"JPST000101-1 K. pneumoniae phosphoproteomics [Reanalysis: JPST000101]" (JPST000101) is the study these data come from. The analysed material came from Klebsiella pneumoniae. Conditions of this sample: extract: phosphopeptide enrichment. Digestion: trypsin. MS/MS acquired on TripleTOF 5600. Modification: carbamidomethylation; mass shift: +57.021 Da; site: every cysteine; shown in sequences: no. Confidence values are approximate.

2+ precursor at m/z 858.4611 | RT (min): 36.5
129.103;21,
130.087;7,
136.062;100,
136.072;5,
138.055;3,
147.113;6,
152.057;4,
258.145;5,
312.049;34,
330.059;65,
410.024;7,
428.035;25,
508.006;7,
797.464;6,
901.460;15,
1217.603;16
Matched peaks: 147.11 is y1, 901.46 is y8, 1217.60 is y12, 129.10 is y1-H2O, 130.09 is y1-NH3, 258.15 is y2-H2O, 797.46 is b9-H2O
Suggested sequence: KIGSISGTAPTQGELEK, 0.60
Neutral mass: 1714.908 Da